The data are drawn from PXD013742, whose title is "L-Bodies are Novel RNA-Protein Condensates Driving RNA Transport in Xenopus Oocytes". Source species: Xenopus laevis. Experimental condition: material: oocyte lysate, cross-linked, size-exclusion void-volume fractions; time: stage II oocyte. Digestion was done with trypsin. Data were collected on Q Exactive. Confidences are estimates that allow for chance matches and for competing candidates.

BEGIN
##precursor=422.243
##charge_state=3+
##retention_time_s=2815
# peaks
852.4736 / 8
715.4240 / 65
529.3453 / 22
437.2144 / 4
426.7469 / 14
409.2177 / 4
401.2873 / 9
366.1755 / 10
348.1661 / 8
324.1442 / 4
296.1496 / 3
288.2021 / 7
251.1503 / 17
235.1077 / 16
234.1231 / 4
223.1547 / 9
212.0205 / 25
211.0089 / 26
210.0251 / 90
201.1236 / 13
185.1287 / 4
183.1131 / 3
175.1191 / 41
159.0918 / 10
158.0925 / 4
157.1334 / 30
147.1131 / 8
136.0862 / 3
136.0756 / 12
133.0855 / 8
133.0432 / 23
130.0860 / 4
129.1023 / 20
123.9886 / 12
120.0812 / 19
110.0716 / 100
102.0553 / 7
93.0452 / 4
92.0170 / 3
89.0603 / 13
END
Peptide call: LADLHWQLLR
Chance of being right: 99%
Theoretical neutral mass: 1263.7088 Da; Matched intensity: 51%; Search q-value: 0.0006
Peak labels: 110.0716 Imm-H, 157.1334 a2, 158.0925 y1-17, 159.0918 Imm-W, 175.1191 y1, 185.1287 b2, 223.1547 internal LH-28, 251.1503 internal LH, 288.2021 y2, 296.1496 internal HW-28, 324.1442 internal HW, 366.1755 internal DLH, 401.2873 y3, 426.7469 y6^2, 437.2144 internal ADLH, 529.3453 y4, 715.4240 y5